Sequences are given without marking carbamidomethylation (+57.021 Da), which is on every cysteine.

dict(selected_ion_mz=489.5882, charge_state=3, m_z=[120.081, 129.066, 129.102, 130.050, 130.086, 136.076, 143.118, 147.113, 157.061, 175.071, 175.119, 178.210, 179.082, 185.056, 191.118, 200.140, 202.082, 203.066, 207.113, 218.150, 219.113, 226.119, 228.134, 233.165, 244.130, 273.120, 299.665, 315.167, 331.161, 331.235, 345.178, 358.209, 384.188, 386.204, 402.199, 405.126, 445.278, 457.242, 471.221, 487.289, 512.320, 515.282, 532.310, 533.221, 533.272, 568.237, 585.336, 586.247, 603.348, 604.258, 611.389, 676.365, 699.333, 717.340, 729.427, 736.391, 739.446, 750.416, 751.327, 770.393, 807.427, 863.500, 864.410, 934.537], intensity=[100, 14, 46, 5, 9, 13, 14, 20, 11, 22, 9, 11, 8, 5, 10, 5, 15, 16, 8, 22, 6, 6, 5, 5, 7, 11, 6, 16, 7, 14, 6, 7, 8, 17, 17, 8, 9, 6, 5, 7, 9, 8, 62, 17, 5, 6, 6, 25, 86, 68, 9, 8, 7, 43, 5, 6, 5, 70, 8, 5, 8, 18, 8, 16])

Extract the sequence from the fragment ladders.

The precursor has m/z 489.5882 and charge 3+, which gives a neutral mass of 1465.743 Da.

Reading from the C-terminal end, the y series starts at water plus a proton (19.018):
y1 147.113: +128.095 = K
y2 218.150: +71.037 = A
y3 331.235: +113.085 = L/I
y4 445.278: +114.043 = N
y5 532.310: +87.032 = S
y6 603.348: +71.038 = A
y7 750.416: +147.068 = F
y8 863.500: +113.084 = L/I
y9 934.537: +71.037 = A
Remaining mass between the last y ion and MH+: 532.21 = residues left unassigned

b ions, from the N-terminus, starting at a proton (1.007):
b2 203.066: +202.059 = possibly A + M, or D + S (order not shown)
b4 405.126: +202.060 = possibly A + M, or D + S (order not shown)
b5 533.221: +128.095 = K
b6 604.258: +71.037 = A
b7 717.340: +113.082 = L/I
b8 864.410: +147.070 = F

The steps fix <gap 202.059><gap 202.060>KALFASNLAK, where a mass stands for residues that they leave open. I and L are not distinguished.

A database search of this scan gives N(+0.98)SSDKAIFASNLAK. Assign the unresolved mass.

202.059 = N(+0.98)S (calculated 202.059)
202.060 = SD (calculated 202.059)
The whole peptide comes to 1465.741 Da, against 1465.743 measured.

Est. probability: 0.99
Fragment annotation: {"120.081": "F immonium", "129.102": "y1-H2O", "130.086": "y1-NH3", "147.113": "y1", "175.071": "a2", "185.056": "b2-H2O", "191.118": "int FA-CO", "200.140": "y2-H2O", "202.082": "int SN", "203.066": "b2", "218.150": "y2", "219.113": "int FA", "228.134": "int NL", "244.130": "int DK", "273.120": "int ASN", "315.167": "int DKA", "331.161": "int SDK", "331.235": "y3", "386.204": "int ASNL", "402.199": "int SDKA", "405.126": "b4", "445.278": "y4", "515.282": "y5-NH3", "532.310": "y5", "533.221": "b5", "585.336": "y6-H2O", "586.247": "b6-H2O", "603.348": "y6", "604.258": "b6", "676.365": "y13 2+", "699.333": "b7-H2O", "717.340": "b7", "750.416": "y7", "863.500": "y8", "864.410": "b8", "934.537": "y9"}